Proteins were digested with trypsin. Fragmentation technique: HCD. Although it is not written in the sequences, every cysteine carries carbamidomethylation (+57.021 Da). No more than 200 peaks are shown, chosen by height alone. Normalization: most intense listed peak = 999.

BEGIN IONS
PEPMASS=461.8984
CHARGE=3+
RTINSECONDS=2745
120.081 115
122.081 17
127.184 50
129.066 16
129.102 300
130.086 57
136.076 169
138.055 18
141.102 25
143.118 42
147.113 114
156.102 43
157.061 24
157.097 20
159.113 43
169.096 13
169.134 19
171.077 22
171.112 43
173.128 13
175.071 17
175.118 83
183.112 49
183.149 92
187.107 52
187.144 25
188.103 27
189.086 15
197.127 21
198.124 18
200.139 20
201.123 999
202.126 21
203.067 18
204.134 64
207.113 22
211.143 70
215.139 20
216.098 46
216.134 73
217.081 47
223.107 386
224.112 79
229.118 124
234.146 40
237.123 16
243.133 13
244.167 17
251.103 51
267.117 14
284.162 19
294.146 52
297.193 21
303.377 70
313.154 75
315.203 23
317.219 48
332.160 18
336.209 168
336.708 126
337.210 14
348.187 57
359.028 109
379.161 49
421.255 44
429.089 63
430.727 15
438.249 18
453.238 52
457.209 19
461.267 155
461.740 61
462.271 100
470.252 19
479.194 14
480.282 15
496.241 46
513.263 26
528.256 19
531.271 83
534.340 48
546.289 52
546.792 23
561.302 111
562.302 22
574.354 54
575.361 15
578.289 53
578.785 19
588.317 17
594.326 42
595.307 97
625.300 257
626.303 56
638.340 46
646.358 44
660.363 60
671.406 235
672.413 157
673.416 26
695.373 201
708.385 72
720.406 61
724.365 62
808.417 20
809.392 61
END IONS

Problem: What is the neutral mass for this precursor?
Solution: 1382.673 Da. Working: subtract the proton mass 1.00728 from the m/z, then multiply by 3.

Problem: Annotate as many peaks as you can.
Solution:
m/z 147.113: y1 +K
m/z 294.146: y2 +M(ox)
m/z 457.209: y3 +Y
m/z 528.256: y4 +A
m/z 625.300: y5 +P
m/z 313.154: y5 2+
m/z 724.365: y6 +V
m/z 470.252: y8 2+ +SK
m/z 578.289: y10 2+ +TD
m/z 229.118: b2 +DI
m/z 129.102: y1-H2O
m/z 130.086: y1-NH3
m/z 561.302: y5-CH4SO
m/z 438.249: y8-CH4SO 2+
m/z 546.289: y10-CH4SO 2+
m/z 201.123: a2
m/z 297.193: int(SKV-H2O)
m/z 315.203: int(SKV)
m/z 332.160: int(PAY)
m/z 479.194: int(PAYM(ox))
m/z 136.076: Imm-Y
m/z 202.126: a2 13C
m/z 546.792: y10-CH4SO 2+ 13C
m/z 562.302: y5-CH4SO 13C
m/z 626.303: y5 13C

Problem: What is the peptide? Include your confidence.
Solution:
  DITDSKVPAYM(ox)K - 99%

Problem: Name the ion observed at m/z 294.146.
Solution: That's y2 at m/z 294.146, in other words the last 2 residues (MK), charge 1+.